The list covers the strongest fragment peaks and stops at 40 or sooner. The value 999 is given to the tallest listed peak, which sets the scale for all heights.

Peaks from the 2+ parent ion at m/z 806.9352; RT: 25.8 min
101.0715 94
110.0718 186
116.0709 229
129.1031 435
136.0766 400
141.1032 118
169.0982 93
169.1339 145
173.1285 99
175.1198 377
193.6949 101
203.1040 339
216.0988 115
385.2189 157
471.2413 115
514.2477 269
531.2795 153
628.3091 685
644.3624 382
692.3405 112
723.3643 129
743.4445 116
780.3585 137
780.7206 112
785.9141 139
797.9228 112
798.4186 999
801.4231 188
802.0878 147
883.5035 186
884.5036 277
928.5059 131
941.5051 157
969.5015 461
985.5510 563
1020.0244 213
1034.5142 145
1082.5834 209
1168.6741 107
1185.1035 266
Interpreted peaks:
- y1 +R, 175.12
- y5, 531.28
- y6 +I, 644.36
- y9 +VLE, 985.55
- b3 +RVE, 385.22
- b6 +AGD, 628.31
- b9 +VLE, 969.50
- b10 +I, 1082.58
- y5-NH3, 514.25
- a9, 941.51
- parent-H2O^2, 797.92
- parent-NH3^2, 798.42
- internal PA-CO, 141.10
- internal PA, 169.10
Suggested sequence: RVEAGDVLEIPAGMR (very likely)
Formula: C68H117N21O22S | Calculated mass: 1611.8403 Da | Share of listed intensity explained: 50% | Backbone bonds with an ion: 5 of 14 | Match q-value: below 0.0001 | Protein: Mannose-1-phosphate guanylyltransferase (DEACI_0186, A0A8S0X2X1) | Precursor neutral mass: 1611.856 Da | Order not shown by the fragments: R1-E3, A4-D6, V7-E9, P11-M14

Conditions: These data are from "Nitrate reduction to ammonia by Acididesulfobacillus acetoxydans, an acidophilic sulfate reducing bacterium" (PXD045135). Sample: Acididesulfobacillus acetoxydans. The proteins were cleaved with trypsin. Measured on Orbitrap Exploris 480 (HCD).